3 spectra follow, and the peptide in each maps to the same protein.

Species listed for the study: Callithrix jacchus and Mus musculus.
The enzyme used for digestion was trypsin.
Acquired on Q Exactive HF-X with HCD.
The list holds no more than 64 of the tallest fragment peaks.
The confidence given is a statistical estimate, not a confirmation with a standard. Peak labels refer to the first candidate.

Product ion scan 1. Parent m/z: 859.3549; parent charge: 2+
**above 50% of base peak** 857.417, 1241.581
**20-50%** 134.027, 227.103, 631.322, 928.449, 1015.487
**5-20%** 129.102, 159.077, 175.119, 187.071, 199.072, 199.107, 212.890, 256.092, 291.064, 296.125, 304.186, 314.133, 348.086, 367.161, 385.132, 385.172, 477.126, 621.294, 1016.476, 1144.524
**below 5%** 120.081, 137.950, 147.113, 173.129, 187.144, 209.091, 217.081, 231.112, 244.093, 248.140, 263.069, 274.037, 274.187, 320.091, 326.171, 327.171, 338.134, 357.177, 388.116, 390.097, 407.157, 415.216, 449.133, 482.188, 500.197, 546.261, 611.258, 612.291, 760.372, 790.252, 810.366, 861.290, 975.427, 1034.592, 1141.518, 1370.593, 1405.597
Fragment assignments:
175.119  y1
274.187  y2
631.322  y5
760.372  y6
857.417  y7
928.449  y8
1015.487  y9
1144.524  y10
1241.581  y11
621.294  y11 2+
187.071  b2
348.086  b3
477.126  b4
790.252  b7
861.290  b8
612.291  y11-H2O 2+
159.077  a2
320.091  a3
449.133  a4
199.072  int ES-H2O
199.107  int EP-CO
209.091  int EP-H2O
217.081  int ES
227.103  int EP
263.069  int C(+58.01)E-CO
291.064  int C(+58.01)E
296.125  int PES-H2O
314.133  int PES
385.172  int PESA
388.116  int C(+58.01)EP
ID: DAC(+58.01)EPESAPEPC(+58.01)VVR - firm

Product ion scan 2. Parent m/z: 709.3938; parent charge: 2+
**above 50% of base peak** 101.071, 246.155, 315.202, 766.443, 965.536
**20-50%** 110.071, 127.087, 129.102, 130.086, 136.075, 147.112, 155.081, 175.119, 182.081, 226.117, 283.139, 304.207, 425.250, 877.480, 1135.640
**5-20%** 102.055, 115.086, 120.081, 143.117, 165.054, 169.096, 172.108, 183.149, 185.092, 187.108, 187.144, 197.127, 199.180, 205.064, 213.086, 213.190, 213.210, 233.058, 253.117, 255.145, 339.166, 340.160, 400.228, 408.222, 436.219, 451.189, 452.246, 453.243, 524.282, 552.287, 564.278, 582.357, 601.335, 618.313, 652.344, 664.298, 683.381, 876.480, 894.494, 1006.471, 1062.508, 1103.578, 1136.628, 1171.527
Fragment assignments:
147.112  y1
315.202  y3
582.357  y6
766.443  y8
894.494  y9
965.536  y10
1135.640  y12
155.081  b2
283.139  b3
340.160  b4
453.243  b5
524.282  b6
652.344  b7
1103.578  b12
129.102  y1-H2O
130.086  y1-NH3
876.480  y9-H2O
877.480  y9-NH3
436.219  b5-NH3
127.087  a2
255.145  a3
425.250  a5
169.096  int PA
185.092  int PS
226.117  int PQ
339.166  int PSGP
452.246  int PSGPL
101.071  imm. Q
ID: GPQGLAQPSGPLPAK - firm

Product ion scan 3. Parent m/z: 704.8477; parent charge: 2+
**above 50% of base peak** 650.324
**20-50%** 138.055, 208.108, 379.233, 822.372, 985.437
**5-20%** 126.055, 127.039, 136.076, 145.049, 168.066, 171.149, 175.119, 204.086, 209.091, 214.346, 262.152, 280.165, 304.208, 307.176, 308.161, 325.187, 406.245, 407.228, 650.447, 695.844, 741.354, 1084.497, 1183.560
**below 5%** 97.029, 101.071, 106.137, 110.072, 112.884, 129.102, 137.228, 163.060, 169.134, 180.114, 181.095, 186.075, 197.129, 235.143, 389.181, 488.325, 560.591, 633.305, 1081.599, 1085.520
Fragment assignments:
175.119  y1
262.152  y2
650.324  y5
822.372  y7
985.437  y8
1084.497  y9
1183.560  y10
325.187  b3
633.305  y5-NH3
208.108  b2-H2O
209.091  b2-NH3
307.176  b3-H2O
308.161  b3-NH3
406.245  b4-H2O
407.228  b4-NH3
741.354  b7-H2O
101.071  a1
695.844  prec-H2O 2+
169.134  int PV-CO
197.129  int PV
389.181  int PYQ
136.076  imm. Y
ID: QPVVYGDPYQSR - firm

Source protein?
Bassoon presynaptic cytomatrix protein (BSN, F6T4B8, Callithrix jacchus).